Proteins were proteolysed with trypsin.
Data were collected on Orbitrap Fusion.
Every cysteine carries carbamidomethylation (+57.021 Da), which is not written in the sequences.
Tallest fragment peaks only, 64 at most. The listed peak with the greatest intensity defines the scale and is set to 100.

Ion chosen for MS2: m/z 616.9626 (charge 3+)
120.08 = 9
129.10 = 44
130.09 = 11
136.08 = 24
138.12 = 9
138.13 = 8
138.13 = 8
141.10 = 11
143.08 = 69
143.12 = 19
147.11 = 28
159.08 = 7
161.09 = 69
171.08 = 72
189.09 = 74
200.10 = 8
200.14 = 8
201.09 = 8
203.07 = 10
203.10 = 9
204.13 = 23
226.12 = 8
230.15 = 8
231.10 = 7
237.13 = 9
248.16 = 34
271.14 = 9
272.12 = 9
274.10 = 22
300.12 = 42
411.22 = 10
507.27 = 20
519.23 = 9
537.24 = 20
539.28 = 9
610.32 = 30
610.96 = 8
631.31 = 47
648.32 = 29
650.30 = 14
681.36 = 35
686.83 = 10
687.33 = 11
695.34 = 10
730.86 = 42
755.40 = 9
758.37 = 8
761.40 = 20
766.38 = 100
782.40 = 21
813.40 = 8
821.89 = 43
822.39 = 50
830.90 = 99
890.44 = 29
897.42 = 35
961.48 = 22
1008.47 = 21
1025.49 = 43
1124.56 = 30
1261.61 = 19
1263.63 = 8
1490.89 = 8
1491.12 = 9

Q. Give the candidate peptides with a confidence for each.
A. STEAAQHVQDTAAQYTK
Estimated confidence: 99%

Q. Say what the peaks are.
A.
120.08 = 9 ?
129.10 = 44 y1-H2O
130.09 = 11 y1-NH3
136.08 = 24 immonium Y
138.12 = 9 ?
138.13 = 8 ?
138.13 = 8 ?
141.10 = 11 ?
143.08 = 69 internal AA
143.12 = 19 ?
147.11 = 28 y1
159.08 = 7 ?
161.09 = 69 a2
171.08 = 72 b2-H2O
189.09 = 74 b2
200.10 = 8 internal AQ
200.14 = 8 ?
201.09 = 8 internal EA
203.07 = 10 ?
203.10 = 9 internal TE-CO
204.13 = 23 ?
226.12 = 8 ?
230.15 = 8 y2-H2O
231.10 = 7 internal TE
237.13 = 9 internal HV
248.16 = 34 y2
271.14 = 9 internal AAQ
272.12 = 9 internal EAA
274.10 = 22 ?
300.12 = 42 b3-H2O
411.22 = 10 y3
507.27 = 20 ?
519.23 = 9 ?
537.24 = 20 ?
539.28 = 9 y4
610.32 = 30 y5
610.96 = 8 p-H2O(3+)
631.31 = 47 y11(2+)
648.32 = 29 ?
650.30 = 14 ?
681.36 = 35 y6
686.83 = 10 y12-NH3(2+)
687.33 = 11 y12-NH3(2+) 13C
695.34 = 10 y12(2+)
730.86 = 42 y13(2+)
755.40 = 9 ?
758.37 = 8 ?
761.40 = 20 ?
766.38 = 100 y14(2+)
782.40 = 21 y7
813.40 = 8 ?
821.89 = 43 y15-H2O(2+)
822.39 = 50 y15-H2O(2+) 13C
830.90 = 99 y15(2+)
890.44 = 29 ?
897.42 = 35 y8
961.48 = 22 ?
1008.47 = 21 y9-NH3
1025.49 = 43 y9
1124.56 = 30 y10
1261.61 = 19 y11
1263.63 = 8 ?
1490.89 = 8 ?
1491.12 = 9 ?